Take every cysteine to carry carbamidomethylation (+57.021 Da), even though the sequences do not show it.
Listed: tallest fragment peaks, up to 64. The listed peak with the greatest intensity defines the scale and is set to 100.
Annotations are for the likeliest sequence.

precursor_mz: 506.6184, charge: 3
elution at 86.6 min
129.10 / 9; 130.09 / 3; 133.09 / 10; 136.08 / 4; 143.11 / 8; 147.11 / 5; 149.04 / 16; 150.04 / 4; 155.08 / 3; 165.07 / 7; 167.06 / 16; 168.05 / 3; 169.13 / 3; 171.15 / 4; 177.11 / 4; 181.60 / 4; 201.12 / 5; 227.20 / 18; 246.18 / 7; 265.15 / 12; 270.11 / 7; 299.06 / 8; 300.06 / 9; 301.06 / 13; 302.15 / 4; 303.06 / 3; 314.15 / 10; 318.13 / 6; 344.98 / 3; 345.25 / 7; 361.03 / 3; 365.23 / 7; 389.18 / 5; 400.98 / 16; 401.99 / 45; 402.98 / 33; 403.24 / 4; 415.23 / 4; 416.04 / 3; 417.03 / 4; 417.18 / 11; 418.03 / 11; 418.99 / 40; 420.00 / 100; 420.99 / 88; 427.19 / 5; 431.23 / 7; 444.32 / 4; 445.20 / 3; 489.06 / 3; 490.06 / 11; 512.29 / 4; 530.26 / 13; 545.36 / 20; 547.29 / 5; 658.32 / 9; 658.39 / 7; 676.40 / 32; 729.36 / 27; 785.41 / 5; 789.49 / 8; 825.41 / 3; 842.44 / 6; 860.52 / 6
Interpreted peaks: y6 = 676.40; b7 = 729.36; y5 = 545.36; b5 = 530.26; b4 = 417.18; b6 = 658.32; y1-H2O = 129.10; y7 = 789.49; y6-H2O = 658.39; y3 = 345.25; y2 = 246.18; b3 = 270.11; internal-MTVV = 431.23; y8 = 860.52; b8 = 842.44; a4 = 389.18; y1 = 147.11; y4 = 444.32; internal-PGF = 302.15; internal-PGFI = 415.23; b8-NH3 = 825.41; y1-NH3 = 130.09
Peptide: DPGFIQALMTVVVK (prob. 0.99)
PTMs: none
Molecular formula: C70H116N16O19S
Theoretical neutral mass: 1516.8323 Da
Precursor mass error: +0.7 ppm
Order not fixed by the main ion series: D1-G3

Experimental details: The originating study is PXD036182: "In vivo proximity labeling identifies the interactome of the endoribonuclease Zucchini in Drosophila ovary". Sample organism: Drosophila melanogaster. The enzyme used for digestion was trypsin. Instrument used: Orbitrap Eclipse. Fragmentation used: HCD.